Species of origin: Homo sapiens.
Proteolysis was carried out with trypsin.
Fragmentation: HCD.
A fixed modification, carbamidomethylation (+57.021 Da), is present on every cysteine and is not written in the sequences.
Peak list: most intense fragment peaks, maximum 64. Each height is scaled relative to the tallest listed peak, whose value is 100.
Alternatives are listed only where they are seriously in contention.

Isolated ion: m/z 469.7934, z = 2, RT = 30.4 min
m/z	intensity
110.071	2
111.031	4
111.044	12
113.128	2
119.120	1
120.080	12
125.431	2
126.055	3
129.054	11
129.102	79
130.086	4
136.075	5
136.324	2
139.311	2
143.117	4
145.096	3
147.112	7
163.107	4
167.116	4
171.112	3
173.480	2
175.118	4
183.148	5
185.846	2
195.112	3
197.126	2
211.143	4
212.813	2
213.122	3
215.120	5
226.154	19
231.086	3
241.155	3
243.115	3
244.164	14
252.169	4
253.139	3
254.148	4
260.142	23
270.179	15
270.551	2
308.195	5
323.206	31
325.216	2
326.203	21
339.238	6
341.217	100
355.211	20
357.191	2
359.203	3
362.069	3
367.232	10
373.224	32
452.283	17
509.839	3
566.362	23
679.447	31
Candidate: MKLPKPPK
How sure: firm, 98%
Also possible: none
Elemental formula: C44H79N11O9S | Mass error: -6.4 ppm | Share of listed intensity explained: 71% | Protein: HLA class II histocompatibility antigen gamma chain (CD74, P04233) | Protein positions: 95-102 | Organism: Homo sapiens | Order not shown by the fragments: M1-K2, P4-K5
Peak annotations:
- y1-18, 129.102
- y1-17, 130.086
- y1, 147.112
- internal PP-28, 167.116
- internal LP-28, 183.148
- internal PP, 195.112
- internal LP, 211.143
- y2-18, 226.154
- b2-17, 243.115
- y2, 244.164
- b2, 260.142
- y3-18, 323.206
- internal KLP, 339.238
- y3, 341.217
- b3-18, 355.211
- b3, 373.224
- y4-17, 452.283
- y5, 566.362
- y6, 679.447